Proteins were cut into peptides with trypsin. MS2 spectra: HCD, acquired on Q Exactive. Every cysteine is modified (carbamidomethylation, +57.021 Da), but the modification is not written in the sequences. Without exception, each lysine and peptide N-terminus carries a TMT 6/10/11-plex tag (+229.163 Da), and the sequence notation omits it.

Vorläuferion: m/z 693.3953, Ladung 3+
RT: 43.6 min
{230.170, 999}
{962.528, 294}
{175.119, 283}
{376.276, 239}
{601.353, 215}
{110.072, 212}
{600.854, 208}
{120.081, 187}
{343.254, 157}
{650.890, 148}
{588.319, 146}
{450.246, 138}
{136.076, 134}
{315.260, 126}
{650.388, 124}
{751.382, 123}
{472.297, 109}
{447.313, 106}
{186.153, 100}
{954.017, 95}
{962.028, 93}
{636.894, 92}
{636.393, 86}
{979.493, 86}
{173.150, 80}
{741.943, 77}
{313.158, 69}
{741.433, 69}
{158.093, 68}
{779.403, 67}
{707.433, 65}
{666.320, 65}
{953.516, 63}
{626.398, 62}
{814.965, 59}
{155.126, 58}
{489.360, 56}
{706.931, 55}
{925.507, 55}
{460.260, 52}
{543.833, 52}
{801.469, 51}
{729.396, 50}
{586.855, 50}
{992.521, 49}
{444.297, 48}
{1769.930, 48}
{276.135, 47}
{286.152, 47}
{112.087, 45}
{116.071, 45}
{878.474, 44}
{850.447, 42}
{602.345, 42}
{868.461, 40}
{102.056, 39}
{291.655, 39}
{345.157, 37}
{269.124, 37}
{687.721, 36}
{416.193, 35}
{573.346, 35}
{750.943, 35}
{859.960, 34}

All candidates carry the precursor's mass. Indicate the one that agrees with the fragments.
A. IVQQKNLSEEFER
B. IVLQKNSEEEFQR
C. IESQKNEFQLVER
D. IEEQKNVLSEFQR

D, peptide IEEQKNVLSEFQR. The counts of b and y ions that match are 3 for A, 5 for B, 4 for C and 15 for D.

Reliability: confident, 99%
Ion assignments: y1 +R = 175.119, y3 +FQ = 450.246, y5 +SE = 666.320, y6 +L = 779.403, y7 +V = 878.474, y8 +N = 992.521, y12(2+) = 868.461, b1 +I = 343.254, b2 +E = 472.297, b4 +EQ = 729.396, b5(2+) +K = 543.833, b6(2+) +N = 600.854, b7(2+) +V = 650.388, b8(2+) +L = 706.931, b10(2+) +SE = 814.965, y1-17 = 158.093, y2-17 = 286.152, a1 = 315.260, a2 = 444.297, a3 = 573.346, precursor-17(3+) = 687.721, E immonium = 102.056, R-17 immonium = 112.087, F immonium = 120.081, tag ion = 230.170, b6(2+) isotope = 601.353, b7(2+) isotope = 650.890, b8(2+) isotope = 707.433